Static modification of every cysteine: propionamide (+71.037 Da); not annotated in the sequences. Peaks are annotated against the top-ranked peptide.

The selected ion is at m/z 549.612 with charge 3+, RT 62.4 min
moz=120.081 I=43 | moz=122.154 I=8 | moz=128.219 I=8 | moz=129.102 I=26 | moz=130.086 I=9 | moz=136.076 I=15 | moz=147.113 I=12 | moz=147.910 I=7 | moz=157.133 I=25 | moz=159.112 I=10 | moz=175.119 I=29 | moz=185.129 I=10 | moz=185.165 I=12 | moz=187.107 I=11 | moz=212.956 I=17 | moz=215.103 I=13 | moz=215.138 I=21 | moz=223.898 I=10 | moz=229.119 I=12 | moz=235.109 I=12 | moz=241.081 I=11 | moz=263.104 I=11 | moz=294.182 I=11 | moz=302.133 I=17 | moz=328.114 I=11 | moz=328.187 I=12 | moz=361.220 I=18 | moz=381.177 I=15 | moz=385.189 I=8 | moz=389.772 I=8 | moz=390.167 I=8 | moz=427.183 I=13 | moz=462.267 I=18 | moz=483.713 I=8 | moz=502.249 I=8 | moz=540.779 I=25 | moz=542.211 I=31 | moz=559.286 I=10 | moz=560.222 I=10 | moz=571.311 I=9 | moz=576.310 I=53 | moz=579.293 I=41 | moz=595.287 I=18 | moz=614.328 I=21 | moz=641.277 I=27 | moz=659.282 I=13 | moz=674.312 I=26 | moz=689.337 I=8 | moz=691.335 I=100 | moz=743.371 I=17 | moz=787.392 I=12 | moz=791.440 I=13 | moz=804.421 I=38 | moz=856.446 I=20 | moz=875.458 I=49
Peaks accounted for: y1 +R 175.119, y3 +SV 361.220, y4 +T 462.267, y5 +N 576.310, y6 +D 691.335, y7 +I 804.421, y8 +A 875.458, b5 560.222, b6 +V 659.282, y5-NH3 559.286, y6-NH3 674.312, y7-NH3 787.392, b2-H2O 241.081, b3-H2O 328.114, b4-H2O 427.183, b5-H2O 542.211, b6-H2O 641.277, int LA-CO 157.133, int SV-CO 159.112, int LA 185.129, int SV 187.107, int VD 215.103, int ID 229.119, int SVD 302.133, int DVL 328.187
Possible identities:
- EESVDVLAIDNTSVR [secure]
Theoretical neutral mass: 1645.8159 Da
Bonds covered: 9 of 14
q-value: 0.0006
Protein match: Methylmalonyl-CoA mutase, mitochondrial (MMUT, Q9GK13)
Position in protein: 497-511
Precursor neutral mass: 1645.814 Da
Residues whose order the peaks leave open: E1-D5, S13-V14

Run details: Sample from Bos taurus. Sample conditions: strain: German Holstein; material: kidney cortex and medulla; medium: total mixed ration, 15% crude protein. Proteins were digested with trypsin. Data were collected on Q Exactive HF.